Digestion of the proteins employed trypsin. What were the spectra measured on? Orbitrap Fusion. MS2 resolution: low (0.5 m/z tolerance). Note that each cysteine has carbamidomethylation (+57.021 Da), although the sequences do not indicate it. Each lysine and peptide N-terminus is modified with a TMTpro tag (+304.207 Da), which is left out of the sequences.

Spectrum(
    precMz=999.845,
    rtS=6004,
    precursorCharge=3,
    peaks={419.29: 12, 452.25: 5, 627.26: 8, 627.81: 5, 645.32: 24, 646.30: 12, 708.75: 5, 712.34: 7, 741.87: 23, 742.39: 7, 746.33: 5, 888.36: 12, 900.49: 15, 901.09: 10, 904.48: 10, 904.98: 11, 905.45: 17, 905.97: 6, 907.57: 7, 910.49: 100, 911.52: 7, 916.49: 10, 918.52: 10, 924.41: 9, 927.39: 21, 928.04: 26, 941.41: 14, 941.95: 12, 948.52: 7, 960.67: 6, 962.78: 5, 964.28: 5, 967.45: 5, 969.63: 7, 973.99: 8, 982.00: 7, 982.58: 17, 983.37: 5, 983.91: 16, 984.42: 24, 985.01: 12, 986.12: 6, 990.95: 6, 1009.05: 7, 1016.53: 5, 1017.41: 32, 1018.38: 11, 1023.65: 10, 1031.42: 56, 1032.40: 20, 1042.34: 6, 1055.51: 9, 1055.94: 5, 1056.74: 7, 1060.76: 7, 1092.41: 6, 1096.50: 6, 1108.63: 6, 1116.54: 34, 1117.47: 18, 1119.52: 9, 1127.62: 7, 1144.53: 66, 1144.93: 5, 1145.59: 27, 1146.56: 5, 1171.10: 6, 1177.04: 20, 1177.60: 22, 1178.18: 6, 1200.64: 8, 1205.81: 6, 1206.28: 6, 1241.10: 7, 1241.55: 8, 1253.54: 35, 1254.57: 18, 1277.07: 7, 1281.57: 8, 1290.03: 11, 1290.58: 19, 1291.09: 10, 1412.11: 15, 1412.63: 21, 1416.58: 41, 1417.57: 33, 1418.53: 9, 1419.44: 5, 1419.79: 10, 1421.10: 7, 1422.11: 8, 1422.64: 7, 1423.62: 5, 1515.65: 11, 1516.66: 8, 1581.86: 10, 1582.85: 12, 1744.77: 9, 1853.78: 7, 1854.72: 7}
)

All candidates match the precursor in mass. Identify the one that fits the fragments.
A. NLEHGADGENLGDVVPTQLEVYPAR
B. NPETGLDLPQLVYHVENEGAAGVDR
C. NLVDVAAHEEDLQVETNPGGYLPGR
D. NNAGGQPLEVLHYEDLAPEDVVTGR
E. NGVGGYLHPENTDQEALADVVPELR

Option B: NPETGLDLPQLVYHVENEGAAGVDR. In terms of matched b and y ions, the counts are 3 for A, 29 for B, 10 for C, 6 for D and 7 for E.

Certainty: high
Explained peaks:
ion	m/z
b8	1144.53
b7	1031.42
y13	1416.58
y12	1253.54
y11	1116.54
y13 iso1	1417.57
y10	1017.41
y7 or b3	645.32
y18^2	984.42
b11^2	741.87
y17^2	927.39
b24^2	1412.63
b7 iso1	1032.40
y22^2 or b18^2	1177.04
y24^2	1290.58
y11 iso1	1117.47
y12 iso1	1254.57
b14^2	941.41
b1	419.29
y9	888.36
b12 iso1	1582.85
y10 iso1	1018.38
y14	1515.65
b6	916.49
y17-H2O^2	918.52
b12	1581.86
b16^2	1055.51
b13	1744.77
y14 iso1	1516.66
y17 iso1	1854.72
b15-H2O^2	982.00
b20^2	1241.10
b8-NH3	1127.62
y17	1853.78
b19^2	1205.81
b15^2	990.95
b4	746.33
y13^2	708.75